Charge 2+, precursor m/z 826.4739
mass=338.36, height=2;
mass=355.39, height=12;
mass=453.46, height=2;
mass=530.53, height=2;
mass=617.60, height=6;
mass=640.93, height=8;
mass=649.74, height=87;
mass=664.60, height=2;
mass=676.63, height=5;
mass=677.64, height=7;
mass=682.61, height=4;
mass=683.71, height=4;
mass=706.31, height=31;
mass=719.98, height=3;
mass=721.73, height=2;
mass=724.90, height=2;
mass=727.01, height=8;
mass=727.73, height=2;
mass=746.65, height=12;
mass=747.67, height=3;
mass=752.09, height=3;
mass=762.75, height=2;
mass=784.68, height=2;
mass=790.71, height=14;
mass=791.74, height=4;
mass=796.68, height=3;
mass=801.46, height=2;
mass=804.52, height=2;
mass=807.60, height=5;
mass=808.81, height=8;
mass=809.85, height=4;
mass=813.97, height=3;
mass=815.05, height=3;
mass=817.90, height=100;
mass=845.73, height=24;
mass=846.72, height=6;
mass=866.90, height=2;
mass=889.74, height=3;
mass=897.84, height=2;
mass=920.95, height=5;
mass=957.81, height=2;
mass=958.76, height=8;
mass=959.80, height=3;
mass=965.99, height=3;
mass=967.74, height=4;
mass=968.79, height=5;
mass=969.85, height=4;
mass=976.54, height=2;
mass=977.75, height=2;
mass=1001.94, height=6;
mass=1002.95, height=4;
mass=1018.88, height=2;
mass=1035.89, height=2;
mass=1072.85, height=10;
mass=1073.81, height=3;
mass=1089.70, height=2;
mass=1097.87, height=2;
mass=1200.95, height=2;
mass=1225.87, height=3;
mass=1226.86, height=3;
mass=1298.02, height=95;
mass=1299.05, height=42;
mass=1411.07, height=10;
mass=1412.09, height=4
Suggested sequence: QLLPQNIVESELLR
Reliability: firm
PTMs: none
Formula: C73H126N20O23
Monoisotopic mass: 1650.9305 Da
Error: +1.7 ppm
Bonds covered: 10 of 13
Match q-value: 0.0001
Taxon: Selaginella moellendorffii
Measured neutral mass: 1650.933 Da
Residues whose order the peaks leave open: E11-R14
Ion assignments:
  338.36 b3-NH3
  355.39 b3
  530.53 y4
  617.60 y5
  649.74 y11++
  676.63 b6-H2O
  677.64 b6-NH3
  706.31 y12++
  746.65 y6
  747.67 y6 iso1
  762.75 y13++
  790.71 b7-NH3
  791.74 b7-NH3 iso1
  807.60 b7
  817.90 precursor-H2O++
  845.73 y7
  846.72 y7 iso1
  889.74 b8-NH3
  958.76 y8
  959.80 y8 iso1
  1018.88 b9-NH3
  1035.89 b9
  1072.85 y9
  1073.81 y9 iso1
  1200.95 y10
  1298.02 y11
  1299.05 y11 iso1
  1411.07 y12
  1412.09 y12 iso1

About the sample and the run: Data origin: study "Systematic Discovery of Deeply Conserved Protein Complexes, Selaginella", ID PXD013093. Sample: Selaginella moellendorffii. The sample: run type: fraction series; material: green tissue; extract: native protein extract, size exclusion chromatography; fraction: SEC fraction 26. Protease: trypsin. Mass spectrometer used: Orbitrap Fusion Lumos. Low-resolution MS/MS; allow 0.5 m/z on fragment masses.